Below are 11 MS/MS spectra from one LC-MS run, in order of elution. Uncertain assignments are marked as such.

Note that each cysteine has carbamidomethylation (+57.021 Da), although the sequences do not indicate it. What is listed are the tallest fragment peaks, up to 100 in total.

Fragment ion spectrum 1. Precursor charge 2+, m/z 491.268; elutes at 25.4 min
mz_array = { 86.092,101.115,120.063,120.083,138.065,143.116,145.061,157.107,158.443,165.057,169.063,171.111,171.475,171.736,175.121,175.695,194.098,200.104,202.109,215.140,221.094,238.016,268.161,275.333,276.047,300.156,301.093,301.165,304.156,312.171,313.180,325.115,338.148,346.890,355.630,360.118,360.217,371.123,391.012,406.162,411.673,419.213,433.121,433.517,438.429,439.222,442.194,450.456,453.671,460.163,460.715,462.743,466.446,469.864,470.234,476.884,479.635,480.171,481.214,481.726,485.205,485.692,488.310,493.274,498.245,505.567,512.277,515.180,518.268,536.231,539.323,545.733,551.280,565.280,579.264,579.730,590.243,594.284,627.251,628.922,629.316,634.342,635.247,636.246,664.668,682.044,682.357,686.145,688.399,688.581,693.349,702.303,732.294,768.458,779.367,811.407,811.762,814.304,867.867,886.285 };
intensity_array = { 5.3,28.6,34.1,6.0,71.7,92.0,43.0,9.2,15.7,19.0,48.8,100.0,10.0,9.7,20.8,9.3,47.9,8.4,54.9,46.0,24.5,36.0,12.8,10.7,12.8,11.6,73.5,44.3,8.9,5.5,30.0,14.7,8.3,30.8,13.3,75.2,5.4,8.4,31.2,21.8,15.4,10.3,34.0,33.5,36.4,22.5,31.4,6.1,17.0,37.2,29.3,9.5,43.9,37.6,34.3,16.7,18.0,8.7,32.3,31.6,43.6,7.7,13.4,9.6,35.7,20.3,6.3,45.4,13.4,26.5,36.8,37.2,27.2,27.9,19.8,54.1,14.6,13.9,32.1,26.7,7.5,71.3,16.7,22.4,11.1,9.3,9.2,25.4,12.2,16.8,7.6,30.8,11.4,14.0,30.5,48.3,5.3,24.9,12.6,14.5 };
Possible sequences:
- GIELAADHR | moderate
Assignments:
175.121 y1 +R
498.245 y4 +ADH
682.357 y6 +LA
811.407 y7 +E
462.743 y8++ +I
171.111 b2 +GI
300.156 b3 +E
481.214 y4-NH3
143.116 a2

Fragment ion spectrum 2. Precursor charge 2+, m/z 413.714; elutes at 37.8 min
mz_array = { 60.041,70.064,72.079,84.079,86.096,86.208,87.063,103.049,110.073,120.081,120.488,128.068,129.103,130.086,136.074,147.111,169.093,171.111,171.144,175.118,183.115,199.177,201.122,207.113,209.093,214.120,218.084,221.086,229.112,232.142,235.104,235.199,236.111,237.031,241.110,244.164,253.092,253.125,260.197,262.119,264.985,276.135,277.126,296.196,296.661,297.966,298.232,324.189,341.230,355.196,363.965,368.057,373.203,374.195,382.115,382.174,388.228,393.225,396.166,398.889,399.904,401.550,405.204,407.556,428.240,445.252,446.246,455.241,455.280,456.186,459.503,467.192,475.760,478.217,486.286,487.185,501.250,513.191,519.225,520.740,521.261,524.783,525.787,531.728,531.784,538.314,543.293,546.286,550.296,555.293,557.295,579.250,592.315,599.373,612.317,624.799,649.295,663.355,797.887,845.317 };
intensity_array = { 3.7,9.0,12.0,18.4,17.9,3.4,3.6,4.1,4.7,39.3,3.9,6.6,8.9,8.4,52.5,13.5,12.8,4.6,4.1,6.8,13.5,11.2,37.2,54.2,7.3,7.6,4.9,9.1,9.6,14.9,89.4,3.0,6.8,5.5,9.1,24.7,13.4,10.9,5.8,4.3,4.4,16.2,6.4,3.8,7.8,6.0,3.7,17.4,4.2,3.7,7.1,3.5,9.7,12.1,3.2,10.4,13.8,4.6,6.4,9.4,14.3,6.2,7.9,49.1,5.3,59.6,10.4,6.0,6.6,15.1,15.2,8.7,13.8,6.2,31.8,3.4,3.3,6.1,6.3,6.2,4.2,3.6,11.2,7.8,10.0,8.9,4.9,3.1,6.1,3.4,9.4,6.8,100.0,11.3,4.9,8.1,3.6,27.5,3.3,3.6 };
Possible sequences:
- YAFGGVGR | very high
PTMs: none; Formula: C38H55N11O10; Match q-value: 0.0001; Protein's organism: Haloferax mediterranei
Assignments:
175.118 y1 +R
232.142 y2 +G
388.228 y4 +GV
445.252 y5 +G
592.315 y6 +F
296.661 y6++
663.355 y7 +A
235.104 b2 +YA
382.174 b3 +F
478.217 b5-H2O
207.113 a2
405.204 precursor-NH3++
262.119 internal-FGG
276.135 internal-AFG
72.079 Imm-V
120.081 Imm-F
136.074 Imm-Y

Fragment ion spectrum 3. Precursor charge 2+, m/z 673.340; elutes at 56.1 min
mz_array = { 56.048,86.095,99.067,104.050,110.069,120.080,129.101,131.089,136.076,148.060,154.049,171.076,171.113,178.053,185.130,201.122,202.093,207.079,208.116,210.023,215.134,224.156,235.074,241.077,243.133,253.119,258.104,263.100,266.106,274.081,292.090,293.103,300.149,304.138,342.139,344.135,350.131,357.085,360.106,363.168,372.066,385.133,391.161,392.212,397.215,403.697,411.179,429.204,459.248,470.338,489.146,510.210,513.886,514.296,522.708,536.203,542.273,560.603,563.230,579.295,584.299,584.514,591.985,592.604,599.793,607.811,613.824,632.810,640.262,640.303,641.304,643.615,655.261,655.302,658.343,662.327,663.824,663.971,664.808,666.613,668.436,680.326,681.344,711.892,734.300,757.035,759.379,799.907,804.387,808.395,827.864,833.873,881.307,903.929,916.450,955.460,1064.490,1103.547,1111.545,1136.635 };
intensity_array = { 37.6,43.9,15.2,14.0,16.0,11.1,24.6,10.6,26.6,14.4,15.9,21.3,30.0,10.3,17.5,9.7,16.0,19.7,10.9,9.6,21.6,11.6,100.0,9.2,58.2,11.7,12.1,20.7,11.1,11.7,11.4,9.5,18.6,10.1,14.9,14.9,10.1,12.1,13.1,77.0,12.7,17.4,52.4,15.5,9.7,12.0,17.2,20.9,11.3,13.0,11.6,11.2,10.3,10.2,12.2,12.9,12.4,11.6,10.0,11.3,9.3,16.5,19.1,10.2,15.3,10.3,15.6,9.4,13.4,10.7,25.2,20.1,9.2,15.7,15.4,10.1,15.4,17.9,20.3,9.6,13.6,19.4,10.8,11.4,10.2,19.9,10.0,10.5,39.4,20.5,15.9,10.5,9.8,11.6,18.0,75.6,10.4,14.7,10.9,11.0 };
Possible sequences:
- LEGELPEWSSAK | high
PTMs: none; Formula: C60H92N14O21; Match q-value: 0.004; Protein's organism: Haloferax mediterranei
Assignments:
392.212 y4
804.387 y7 +PEW
459.248 y8++ +L
1103.547 y10 +GE
243.133 b2 +LE
429.204 b4 +GE
542.273 b5 +L
129.101 y1-H2O
201.122 y2-NH3
86.095 Imm-L/I

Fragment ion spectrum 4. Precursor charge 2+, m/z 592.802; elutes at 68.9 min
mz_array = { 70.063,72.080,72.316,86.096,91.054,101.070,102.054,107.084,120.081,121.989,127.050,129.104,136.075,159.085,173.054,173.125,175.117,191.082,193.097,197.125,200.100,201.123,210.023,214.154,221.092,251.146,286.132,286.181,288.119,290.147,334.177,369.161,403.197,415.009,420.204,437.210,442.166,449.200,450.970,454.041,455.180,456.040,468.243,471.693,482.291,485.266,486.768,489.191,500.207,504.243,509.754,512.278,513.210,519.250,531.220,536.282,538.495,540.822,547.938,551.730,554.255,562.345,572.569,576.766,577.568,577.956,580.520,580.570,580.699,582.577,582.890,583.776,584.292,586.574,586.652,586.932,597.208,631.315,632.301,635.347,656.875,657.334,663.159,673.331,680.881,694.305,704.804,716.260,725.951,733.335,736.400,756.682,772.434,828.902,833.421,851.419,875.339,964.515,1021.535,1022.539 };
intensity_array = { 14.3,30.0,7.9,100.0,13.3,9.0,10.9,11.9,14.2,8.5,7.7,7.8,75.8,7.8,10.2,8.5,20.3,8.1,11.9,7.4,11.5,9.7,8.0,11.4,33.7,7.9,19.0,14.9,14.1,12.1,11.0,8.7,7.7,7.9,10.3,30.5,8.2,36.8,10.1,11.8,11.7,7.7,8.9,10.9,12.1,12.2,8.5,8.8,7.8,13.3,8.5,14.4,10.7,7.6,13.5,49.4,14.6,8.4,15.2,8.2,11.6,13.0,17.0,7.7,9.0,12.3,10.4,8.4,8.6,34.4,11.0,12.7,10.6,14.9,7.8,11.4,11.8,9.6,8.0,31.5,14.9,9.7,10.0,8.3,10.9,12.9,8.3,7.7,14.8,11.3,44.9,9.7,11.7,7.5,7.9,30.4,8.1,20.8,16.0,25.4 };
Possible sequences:
- YGLDTVVFDR | very high
PTMs: none; Formula: C54H81N13O17; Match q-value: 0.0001
Assignments:
175.117 y1 +R
290.147 y2 +D
437.210 y3 +F
536.282 y4 +V
635.347 y5 +V
736.400 y6 +T
851.419 y7 +D
964.515 y8 +L
1021.535 y9 +G
221.092 b2 +YG
334.177 b3 +L
449.200 b4 +D
519.250 y4-NH3
833.421 y7-H2O
631.315 b6-H2O
193.097 a2
584.292 precursor-NH3++
201.123 internal-TV
72.080 Imm-V
86.096 Imm-L/I
120.081 Imm-F
136.075 Imm-Y

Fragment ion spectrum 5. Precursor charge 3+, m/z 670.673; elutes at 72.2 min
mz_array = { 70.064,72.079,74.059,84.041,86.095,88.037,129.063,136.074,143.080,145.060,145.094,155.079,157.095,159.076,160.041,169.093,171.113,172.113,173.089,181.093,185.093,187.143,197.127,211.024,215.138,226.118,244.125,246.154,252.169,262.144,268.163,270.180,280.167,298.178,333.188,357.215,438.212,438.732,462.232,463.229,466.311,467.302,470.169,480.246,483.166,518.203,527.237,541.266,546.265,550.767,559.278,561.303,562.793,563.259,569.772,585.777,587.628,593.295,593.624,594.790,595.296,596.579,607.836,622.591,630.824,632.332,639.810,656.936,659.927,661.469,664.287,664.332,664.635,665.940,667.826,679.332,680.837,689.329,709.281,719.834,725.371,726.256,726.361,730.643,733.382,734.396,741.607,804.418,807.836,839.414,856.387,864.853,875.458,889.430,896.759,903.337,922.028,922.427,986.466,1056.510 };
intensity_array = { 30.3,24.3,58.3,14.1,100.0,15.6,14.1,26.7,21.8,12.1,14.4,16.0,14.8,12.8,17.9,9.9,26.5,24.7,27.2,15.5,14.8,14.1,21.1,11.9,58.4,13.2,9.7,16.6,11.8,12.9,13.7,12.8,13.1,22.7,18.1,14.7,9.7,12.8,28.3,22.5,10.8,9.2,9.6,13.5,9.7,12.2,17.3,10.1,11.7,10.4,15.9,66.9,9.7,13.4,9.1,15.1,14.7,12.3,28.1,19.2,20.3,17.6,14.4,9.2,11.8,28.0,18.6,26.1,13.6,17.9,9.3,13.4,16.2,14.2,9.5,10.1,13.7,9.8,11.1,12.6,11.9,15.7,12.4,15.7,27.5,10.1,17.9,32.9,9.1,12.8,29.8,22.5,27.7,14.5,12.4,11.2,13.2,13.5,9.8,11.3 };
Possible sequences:
- LTTPDTYELTAATAVESAR | very high
PTMs: none; Formula: C86H140N22O33; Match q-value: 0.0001; Protein's organism: Haloferax mediterranei
Assignments:
246.154 y2 +AR
333.188 y3 +S
462.232 y4 +E
561.303 y5 +V
632.332 y6 +A
733.382 y7 +T
804.418 y8 +A
875.458 y9 +A
215.138 b2 +LT
480.246 y10-NH3++
839.414 y16-NH3++
889.430 y17-H2O++
197.127 b2-H2O
298.178 b3-H2O
187.143 a2
357.215 internal-LTAA
70.064 Imm-P
72.079 Imm-V
74.059 Imm-T
86.095 Imm-L/I
136.074 Imm-Y

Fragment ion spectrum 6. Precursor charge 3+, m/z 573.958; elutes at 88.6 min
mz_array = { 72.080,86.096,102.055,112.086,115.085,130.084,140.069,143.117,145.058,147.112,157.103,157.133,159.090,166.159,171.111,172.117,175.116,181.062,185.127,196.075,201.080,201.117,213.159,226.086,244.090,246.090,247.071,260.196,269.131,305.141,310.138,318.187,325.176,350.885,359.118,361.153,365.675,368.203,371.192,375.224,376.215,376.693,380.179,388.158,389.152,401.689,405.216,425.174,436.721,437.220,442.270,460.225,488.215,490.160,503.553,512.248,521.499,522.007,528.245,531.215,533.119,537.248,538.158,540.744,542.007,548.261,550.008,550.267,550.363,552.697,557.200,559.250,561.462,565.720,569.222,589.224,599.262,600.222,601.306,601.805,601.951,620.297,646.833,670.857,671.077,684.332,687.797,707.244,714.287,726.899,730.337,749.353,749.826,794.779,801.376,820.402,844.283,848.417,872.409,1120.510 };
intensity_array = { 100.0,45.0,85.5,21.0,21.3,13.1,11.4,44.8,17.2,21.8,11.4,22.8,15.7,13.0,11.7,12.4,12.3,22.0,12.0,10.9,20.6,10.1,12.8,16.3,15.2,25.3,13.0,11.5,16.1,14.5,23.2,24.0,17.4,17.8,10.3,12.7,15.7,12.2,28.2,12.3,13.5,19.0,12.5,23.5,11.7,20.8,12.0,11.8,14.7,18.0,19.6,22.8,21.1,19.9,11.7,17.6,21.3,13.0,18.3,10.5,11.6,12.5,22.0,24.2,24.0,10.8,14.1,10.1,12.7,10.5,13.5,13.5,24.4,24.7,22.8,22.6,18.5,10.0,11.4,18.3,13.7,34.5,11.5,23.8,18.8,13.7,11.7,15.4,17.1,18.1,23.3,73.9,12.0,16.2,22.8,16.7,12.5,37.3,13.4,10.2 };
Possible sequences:
- CDLVIEAAVENMDIK | high
PTMs: only the fixed ones; Formula: C72H122N18O26S2; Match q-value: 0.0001; Protein's organism: Haloferax mediterranei
Assignments:
147.112 y1 +K
260.196 y2 +I
375.224 y3 +D
620.297 y5 +NM
749.353 y6 +E
848.417 y7 +V
460.225 y8++ +A
389.152 b3 +CDL
488.215 b4 +V
601.306 b5 +I
730.337 b6 +E
801.376 b7 +A
872.409 b8 +A
361.153 a3
371.192 internal-EAAV
490.160 internal-ENMD
72.080 Imm-V
86.096 Imm-L/I
102.055 Imm-E

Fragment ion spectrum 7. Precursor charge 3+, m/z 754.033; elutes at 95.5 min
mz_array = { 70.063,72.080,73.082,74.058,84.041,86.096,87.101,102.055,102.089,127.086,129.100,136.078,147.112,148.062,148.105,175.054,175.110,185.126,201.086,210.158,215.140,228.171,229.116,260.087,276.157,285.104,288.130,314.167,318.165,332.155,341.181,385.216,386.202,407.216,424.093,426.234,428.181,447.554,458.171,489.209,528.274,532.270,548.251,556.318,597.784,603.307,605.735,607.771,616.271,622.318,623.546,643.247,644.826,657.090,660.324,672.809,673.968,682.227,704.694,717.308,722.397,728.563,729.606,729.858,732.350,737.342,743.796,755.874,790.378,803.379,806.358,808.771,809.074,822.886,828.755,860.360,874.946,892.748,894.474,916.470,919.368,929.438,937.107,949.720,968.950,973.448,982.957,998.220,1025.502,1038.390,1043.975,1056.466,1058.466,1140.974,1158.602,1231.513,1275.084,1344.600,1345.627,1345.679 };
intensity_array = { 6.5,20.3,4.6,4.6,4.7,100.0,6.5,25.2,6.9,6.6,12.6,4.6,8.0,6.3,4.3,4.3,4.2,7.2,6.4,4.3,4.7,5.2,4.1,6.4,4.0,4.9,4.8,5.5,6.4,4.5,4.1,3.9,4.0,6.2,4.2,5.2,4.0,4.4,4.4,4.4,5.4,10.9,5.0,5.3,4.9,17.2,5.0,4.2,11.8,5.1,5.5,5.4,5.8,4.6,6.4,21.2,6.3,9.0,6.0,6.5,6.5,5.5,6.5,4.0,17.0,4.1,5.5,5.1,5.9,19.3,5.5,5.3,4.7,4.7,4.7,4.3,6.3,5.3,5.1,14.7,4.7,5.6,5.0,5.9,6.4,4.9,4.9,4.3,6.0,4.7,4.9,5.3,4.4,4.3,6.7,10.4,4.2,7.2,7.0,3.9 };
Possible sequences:
- DKVEESGDLEELIAEAEEVR | very high
PTMs: none; Formula: C94H154N24O40; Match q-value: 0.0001; Protein's organism: Haloferax mediterranei
Assignments:
532.270 y4
603.307 y5 +A
732.350 y6 +E
803.379 y7 +A
916.470 y8 +I
1158.602 y10 +EL
860.360 b8
973.448 b9 +L
1231.513 b11 +EE
616.271 b11++
1344.600 b12 +L
672.809 b12++
929.438 b17++
385.216 y3-H2O
386.202 y3-NH3
755.874 b14-H2O++
260.087 internal-SGD
72.080 Imm-V
86.096 Imm-L/I
102.055 Imm-E
73.082 Imm-V isotope
87.101 Imm-L/I isotope

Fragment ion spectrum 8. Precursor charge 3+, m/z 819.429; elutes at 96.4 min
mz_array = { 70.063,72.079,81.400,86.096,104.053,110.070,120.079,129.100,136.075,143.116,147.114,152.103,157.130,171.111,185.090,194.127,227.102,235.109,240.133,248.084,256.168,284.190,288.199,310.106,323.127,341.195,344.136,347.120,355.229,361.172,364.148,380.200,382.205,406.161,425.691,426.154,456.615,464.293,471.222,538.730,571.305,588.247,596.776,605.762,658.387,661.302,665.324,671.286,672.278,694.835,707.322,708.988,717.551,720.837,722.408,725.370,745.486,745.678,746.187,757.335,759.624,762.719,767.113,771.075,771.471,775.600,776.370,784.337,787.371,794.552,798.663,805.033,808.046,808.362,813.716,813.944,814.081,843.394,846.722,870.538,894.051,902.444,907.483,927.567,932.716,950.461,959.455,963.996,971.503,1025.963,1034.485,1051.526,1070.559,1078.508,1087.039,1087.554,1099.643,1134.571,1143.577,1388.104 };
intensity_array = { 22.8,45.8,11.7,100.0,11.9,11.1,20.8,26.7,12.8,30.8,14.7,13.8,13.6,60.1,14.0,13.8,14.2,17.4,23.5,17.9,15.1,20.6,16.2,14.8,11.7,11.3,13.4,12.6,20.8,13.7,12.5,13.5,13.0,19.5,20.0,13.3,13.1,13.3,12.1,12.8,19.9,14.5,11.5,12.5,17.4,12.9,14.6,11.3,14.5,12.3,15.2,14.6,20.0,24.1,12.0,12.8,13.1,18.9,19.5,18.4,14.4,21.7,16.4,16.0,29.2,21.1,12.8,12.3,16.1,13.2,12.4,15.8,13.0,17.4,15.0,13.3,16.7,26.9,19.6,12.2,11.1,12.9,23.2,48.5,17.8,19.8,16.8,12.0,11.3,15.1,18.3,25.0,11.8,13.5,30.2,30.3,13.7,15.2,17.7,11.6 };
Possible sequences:
- VAIACQGGGSHTAFTAGVLQELLR | very high
PTMs: only the fixed ones; Formula: C106H174N32O33S; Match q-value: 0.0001; Protein's organism: Haloferax mediterranei
Assignments:
288.199 y2 +LR
658.387 y5 +QEL
771.471 y6 +L
870.538 y7 +V
927.567 y8 +G
464.293 y8++
1099.643 y10 +TA
907.483 y18++
971.503 y19++ +Q
1051.526 y20++ +C
1087.039 y21++ +A
1143.577 y22++ +I
762.719 y22+++
171.111 b2 +VA
355.229 b4 +IA
843.394 b18++
963.996 b20++ +LQ
1134.571 y22-H2O++
596.776 b13-H2O++
720.837 b15-H2O++
143.116 a2
72.079 Imm-V
86.096 Imm-L/I
110.070 Imm-H
120.079 Imm-F

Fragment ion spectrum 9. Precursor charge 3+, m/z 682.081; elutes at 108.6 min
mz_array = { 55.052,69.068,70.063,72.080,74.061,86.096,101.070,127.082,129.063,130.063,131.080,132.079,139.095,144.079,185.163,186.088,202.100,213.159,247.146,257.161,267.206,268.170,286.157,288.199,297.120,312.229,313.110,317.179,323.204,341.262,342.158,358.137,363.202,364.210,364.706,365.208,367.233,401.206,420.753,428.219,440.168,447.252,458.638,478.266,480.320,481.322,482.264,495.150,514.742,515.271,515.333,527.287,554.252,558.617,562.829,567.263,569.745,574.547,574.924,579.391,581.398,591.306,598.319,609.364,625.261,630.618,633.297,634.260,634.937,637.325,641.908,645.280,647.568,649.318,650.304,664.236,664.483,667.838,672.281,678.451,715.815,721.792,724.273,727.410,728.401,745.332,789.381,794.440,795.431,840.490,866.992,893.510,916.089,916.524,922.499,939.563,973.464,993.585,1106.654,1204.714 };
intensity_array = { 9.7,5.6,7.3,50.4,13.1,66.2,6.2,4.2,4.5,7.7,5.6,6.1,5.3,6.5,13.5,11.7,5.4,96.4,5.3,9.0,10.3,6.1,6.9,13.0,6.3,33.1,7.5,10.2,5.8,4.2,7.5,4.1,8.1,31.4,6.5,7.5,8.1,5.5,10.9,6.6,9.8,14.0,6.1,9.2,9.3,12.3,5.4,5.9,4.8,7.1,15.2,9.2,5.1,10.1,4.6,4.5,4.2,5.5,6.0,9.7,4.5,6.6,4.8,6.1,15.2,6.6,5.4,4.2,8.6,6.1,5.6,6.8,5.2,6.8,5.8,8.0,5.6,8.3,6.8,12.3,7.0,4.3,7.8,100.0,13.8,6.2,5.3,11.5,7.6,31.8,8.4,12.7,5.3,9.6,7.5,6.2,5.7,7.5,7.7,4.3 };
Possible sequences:
- VLVPVAVLEGQVIPDQVIR | very high
PTMs: none; Formula: C94H162N24O26; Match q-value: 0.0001; Protein's organism: Haloferax mediterranei
Assignments:
288.199 y2 +IR
515.333 y4 +QV
727.410 y6 +PD
364.210 y6++
840.490 y7 +I
420.753 y7++
939.563 y8 +V
562.829 y10++ +GQ
866.992 y16++
916.524 y17++ +V
213.159 b2 +VL
312.229 b3 +V
579.391 b6 +PVA
678.451 b7 +V
1204.714 b12
1106.654 y10-H2O
185.163 a2
186.088 internal-GQ
367.233 internal-VPVA
480.320 internal-PVAVL
609.364 internal-PVAVLE
70.063 Imm-P
72.080 Imm-V
86.096 Imm-L/I
101.070 Imm-Q

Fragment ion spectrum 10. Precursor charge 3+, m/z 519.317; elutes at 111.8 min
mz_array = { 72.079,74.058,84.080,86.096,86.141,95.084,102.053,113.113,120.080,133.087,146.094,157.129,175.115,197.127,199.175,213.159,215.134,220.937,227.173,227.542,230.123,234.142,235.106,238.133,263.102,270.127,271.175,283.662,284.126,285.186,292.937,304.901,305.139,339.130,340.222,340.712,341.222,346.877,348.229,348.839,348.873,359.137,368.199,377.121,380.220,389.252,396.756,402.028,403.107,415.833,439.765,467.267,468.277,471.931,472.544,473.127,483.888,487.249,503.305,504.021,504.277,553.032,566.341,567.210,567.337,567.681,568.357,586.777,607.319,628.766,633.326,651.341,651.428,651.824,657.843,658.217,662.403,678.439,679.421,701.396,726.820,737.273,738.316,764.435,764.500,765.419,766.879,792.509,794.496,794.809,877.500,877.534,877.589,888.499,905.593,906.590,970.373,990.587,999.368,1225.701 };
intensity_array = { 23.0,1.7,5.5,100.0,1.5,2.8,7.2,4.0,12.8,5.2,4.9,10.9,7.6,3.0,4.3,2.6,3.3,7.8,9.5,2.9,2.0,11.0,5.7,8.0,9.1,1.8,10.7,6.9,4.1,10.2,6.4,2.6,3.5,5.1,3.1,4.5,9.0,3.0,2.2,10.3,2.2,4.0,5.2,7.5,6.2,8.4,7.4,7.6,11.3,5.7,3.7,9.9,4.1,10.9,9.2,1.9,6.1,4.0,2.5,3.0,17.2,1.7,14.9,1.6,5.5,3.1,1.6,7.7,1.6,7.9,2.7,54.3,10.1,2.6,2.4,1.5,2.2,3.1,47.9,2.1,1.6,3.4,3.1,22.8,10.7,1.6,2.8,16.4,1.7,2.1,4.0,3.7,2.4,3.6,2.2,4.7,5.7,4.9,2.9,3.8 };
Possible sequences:
- RPNVVLLIFDTLR | very high
PTMs: none; Formula: C72H122N20O18; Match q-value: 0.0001; Protein's organism: Haloferax mediterranei
Assignments:
389.252 y3 +TLR
504.277 y4 +D
651.341 y5 +F
764.435 y6 +I
877.500 y7 +L
990.587 y8 +L
368.199 b3 +RPN
467.267 b4 +V
234.142 b4++
566.341 b5 +V
679.421 b6 +L
340.222 b6++
792.509 b7 +L
396.756 b7++
905.593 b8 +I
271.175 y2-NH3
487.249 y4-NH3
633.326 y5-H2O
662.403 b6-NH3
651.428 a6
213.159 internal-VL
235.106 internal-FD-CO
263.102 internal-FD
72.079 Imm-V
86.096 Imm-L/I
120.080 Imm-F

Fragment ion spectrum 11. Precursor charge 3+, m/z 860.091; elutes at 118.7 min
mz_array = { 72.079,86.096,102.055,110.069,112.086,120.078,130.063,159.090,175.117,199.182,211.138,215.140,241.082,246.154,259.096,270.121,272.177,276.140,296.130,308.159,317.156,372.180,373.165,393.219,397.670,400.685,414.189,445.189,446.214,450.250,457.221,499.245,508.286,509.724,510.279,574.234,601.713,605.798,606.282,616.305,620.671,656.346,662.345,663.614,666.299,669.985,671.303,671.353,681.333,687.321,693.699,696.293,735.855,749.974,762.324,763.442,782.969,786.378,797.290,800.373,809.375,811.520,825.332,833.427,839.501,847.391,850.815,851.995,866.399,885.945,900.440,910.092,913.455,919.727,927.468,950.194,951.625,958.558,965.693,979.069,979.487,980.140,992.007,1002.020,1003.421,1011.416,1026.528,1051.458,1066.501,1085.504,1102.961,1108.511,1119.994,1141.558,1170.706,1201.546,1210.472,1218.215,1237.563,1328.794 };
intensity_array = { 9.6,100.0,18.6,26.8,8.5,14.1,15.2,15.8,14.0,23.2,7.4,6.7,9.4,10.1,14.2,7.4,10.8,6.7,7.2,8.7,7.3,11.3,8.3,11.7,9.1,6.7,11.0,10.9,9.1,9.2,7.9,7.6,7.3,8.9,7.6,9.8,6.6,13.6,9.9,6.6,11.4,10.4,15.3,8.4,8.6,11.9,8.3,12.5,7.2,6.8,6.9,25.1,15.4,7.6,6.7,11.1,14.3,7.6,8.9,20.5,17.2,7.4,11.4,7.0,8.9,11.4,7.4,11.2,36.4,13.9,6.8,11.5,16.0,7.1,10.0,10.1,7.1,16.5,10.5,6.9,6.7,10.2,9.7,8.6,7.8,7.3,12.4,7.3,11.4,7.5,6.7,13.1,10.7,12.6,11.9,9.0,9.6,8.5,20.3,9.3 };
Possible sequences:
- NRDEVWLLDSLEELGLDDGSFR | very high
PTMs: none; Formula: C112H172N30O40; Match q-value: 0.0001; Protein's organism: Haloferax mediterranei
Assignments:
175.117 y1 +R
696.293 y6
809.375 y7 +L
866.399 y8 +G
979.487 y9 +L
1108.511 y10 +E
1237.563 y11 +E
800.373 b6
400.685 b6++
913.455 b7 +L
457.221 b7++
1026.528 b8 +L
1141.558 b9 +D
671.353 b11++ +SL
735.855 b12++ +E
1085.504 b19++
605.798 b10-H2O++
606.282 b10-NH3++
662.345 b11-H2O++
445.189 internal-DSLE
72.079 Imm-V
86.096 Imm-L/I
102.055 Imm-E
112.086 Imm-R-NH3
120.078 Imm-F
159.090 Imm-W

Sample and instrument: The biological material was derived from Haloferax mediterranei ATCC 33500. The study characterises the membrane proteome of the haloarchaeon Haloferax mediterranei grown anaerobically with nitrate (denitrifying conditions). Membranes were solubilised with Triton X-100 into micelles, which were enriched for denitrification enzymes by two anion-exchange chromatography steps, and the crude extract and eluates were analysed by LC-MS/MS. Conditions of this sample: strain: R-4 (ATCC 33500); material: membrane fraction (detergent micelles); genotype: wild type; treatment: anaerobic with 50 mM nitrate (denitrifying); time: 6 days anaerobic incubation; medium: 20% salt water with 0.5% yeast extract; extract: Triton X-100 solubilised membrane proteins; method: reversed-phase peptide LC, positive ESI QTOF, Auto MS/MS. Proteolysis: trypsin. Peptides were fragmented with CID.